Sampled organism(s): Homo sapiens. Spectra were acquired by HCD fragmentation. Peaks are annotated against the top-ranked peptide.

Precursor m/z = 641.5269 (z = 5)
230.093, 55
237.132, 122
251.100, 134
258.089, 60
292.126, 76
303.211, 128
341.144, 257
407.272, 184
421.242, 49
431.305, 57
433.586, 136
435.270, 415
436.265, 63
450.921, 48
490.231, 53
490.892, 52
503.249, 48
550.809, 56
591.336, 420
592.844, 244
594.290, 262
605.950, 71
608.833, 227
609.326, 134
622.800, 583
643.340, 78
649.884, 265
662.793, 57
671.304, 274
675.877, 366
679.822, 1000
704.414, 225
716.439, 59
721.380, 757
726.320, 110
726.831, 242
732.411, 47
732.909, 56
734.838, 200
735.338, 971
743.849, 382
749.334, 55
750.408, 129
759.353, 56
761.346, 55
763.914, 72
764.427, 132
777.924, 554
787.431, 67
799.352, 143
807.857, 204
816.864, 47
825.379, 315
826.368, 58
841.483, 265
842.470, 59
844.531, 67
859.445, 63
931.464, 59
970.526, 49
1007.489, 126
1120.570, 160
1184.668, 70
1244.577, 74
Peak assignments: 303.211 (y2) | 431.305 (y3) | 591.336 (y4) | 704.414 (y5) | 841.483 (y6) | 421.242 (y6²⁺) | 970.526 (y7) | 594.290 (y9²⁺) | 1244.577 (y10) | 622.800 (y10²⁺) | 679.822 (y11²⁺) | 743.849 (y12²⁺) | 825.379 (y13²⁺) | 435.270 (b4) | 716.439 (b7) | 844.531 (b8) | 1184.668 (b12) | 592.844 (b12²⁺) | 721.380 (b14²⁺) | 777.924 (b15²⁺) | 859.445 (b16²⁺) | 671.304 (y11-NH3²⁺) | 734.838 (y12-H2O²⁺) | 735.338 (y12-NH3²⁺) | 816.864 (y13-NH3²⁺) | 407.272 (a4) | 230.093 (PC[Carbamidomethyl]-CO internal) | 237.132 (VH internal) | 258.089 (PC[Carbamidomethyl] internal) | 292.126 (YQ internal) | 341.144 (PGAD internal)
Best hit: VVVHPLAKPGADPC[Carbamidomethyl]LYQNGGC[Carbamidomethyl]EHIC[Carbamidomethyl]KKR (secure)
Elemental formula: C138H223N43O39S3; Theoretical neutral mass: 3202.5950 Da; Mass error: +1.0 ppm; Backbone bonds with an ion: 16 of 27; Protein: Pro-epidermal growth factor (EGF, P01133); Location: 732-759; Taxon: Homo sapiens; Residues whose order the peaks leave open: V1-H4, P5-A7, P9-D12, P13-C14, G20-C21, K27-R28